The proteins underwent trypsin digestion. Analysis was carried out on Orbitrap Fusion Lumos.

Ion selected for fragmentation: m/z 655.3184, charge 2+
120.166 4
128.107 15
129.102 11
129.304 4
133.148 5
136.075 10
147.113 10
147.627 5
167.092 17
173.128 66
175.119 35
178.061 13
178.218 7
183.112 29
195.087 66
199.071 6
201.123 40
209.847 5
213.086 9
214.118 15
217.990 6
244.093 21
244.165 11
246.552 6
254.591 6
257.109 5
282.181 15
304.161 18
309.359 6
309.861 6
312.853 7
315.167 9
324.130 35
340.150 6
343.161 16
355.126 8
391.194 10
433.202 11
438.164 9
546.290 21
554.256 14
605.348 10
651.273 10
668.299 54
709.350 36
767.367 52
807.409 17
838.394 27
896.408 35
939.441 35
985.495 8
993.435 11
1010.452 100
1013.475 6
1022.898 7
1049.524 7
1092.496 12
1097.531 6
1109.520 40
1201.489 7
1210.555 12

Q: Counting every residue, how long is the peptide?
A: Number of residues: 11.

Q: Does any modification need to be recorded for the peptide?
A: Negative.

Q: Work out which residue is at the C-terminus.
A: Arginine [R].

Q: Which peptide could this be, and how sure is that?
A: VTVNEVNYTDR
ID confidence: 99%

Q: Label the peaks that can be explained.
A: 1010.45 (y8), 173.13 (a2), 668.30 (y5), 767.37 (y6), 1109.52 (y9), 201.12 (b2), 175.12 (y1), 896.41 (y7), 183.11 (b2-H2O), 244.09 (int NE), 343.16 (int VNE), 214.12 (int VN), 282.18 (b3-H2O), 554.26 (y4), 1092.50 (y9-NH3), 993.44 (y8-NH3), 391.19 (y3), 651.27 (y5-NH3), 136.08 (Imm-Y), 315.17 (int TVN)

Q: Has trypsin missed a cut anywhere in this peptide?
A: Count: 0.

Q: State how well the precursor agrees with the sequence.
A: Calculated m/z 655.3228 implies an error of -6.7 ppm.

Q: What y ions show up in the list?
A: y1, y3, y4, y5, y6, y7, y8 and y9.

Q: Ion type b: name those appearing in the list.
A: b2.